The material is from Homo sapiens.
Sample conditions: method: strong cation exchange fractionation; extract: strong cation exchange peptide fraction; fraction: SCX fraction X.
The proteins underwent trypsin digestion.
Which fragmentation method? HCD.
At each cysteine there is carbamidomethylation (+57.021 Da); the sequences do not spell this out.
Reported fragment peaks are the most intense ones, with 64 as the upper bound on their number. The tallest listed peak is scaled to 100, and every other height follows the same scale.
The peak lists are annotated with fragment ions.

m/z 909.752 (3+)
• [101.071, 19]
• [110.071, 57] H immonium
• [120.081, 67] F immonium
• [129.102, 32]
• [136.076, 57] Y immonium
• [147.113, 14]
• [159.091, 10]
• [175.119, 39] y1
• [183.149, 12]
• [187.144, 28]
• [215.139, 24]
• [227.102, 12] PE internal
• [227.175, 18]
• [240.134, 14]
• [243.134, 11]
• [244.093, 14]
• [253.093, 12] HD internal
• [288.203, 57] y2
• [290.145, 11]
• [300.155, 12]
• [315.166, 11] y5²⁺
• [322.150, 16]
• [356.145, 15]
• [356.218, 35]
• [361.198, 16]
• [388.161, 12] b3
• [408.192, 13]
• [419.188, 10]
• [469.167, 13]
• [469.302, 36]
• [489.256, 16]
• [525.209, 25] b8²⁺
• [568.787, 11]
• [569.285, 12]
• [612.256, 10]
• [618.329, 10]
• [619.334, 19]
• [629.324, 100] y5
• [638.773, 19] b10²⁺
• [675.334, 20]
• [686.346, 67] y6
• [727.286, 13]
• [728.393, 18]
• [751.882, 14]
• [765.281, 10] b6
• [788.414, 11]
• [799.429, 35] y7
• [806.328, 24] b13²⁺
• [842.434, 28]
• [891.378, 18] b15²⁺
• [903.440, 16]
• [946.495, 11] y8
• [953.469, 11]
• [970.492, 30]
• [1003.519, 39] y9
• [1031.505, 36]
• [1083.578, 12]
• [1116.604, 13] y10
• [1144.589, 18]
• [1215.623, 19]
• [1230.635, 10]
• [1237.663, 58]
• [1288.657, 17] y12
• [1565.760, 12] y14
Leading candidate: YSHDFN[Deamidated]FHINYGDLGFLGPEDLR
ID confidence: near certain, 99%
Mods: deamidation on N6; Calculated monoisotopic mass: 2726.2401 Da; Explained intensity: 48%; Backbone bonds with an ion: 14 of 22; Protein match: Hypoxia up-regulated protein 1 (HYOU1, Q9Y4L1); Precursor neutral mass: 2726.234 Da; Order taken from the database: Y1-H3, D4-N6, F7-H8, G12-D13, P19-D21